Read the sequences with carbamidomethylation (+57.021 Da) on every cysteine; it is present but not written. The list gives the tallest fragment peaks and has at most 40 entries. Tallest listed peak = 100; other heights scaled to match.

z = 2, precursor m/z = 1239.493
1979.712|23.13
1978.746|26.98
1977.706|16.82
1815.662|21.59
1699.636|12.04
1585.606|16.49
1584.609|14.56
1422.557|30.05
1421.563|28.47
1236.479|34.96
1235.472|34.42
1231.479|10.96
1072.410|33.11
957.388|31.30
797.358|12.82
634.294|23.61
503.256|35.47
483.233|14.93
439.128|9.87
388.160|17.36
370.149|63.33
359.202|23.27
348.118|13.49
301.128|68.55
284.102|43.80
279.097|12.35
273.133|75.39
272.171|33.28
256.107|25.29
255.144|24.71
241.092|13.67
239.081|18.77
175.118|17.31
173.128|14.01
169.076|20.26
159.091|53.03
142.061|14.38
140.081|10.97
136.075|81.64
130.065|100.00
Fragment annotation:
136.075  Y immonium
159.091  W immonium
175.118  y1
255.144  y2-17
272.171  y2
273.133  a2
279.097  internal-YD
284.102  b2-17
301.128  b2
359.202  y3
370.149  b3-18
388.160  b3
439.128  internal-YDC
483.233  b4-18
503.256  y5
634.294  y6
797.358  y7
957.388  y8
1072.410  y9
1235.472  y10
1236.479  y10 isotope
1421.563  y11
1422.557  y11 isotope
1584.609  y12
1585.606  y12 isotope
1699.636  y13
1977.706  y15
ID: NWSLYDDYWYDCYMGSSPR
Certainty: almost certain, 99%
Alternative assignments: none close
Formula: C112H144N26O35S2; Backbone bonds with an ion: 15 of 18; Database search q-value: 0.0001; Protein: Bm220 (Bm220, A0A0K0J4W9); Protein positions: 37-55; Species: Brugia malayi; Order not shown by the fragments: N1-W2, Y5-D6, G15-S16

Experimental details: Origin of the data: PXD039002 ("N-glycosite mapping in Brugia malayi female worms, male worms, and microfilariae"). The sample derives from Brugia malayi. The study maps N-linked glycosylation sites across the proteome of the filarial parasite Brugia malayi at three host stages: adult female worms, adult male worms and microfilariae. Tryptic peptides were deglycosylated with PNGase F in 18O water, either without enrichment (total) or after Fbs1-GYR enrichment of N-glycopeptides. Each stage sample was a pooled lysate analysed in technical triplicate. Worm lysis in SDS/DTT, FASP trypsin digestion, optional Fbs1-GYR N-glycopeptide enrichment, PNGase F deglycosylation in 18O water; nanoLC C18 (Aurora 25 cm) 180 min gradient, Q Exactive, top-10 stepped-energy HCD, technical triplicates. Sample conditions: material: whole worms; time: adult male; treatment: PNGase F deglycosylation in 18O water; extract: total tryptic peptides (no enrichment). Digestion enzyme: trypsin. Measurements were performed with Q Exactive as the instrument.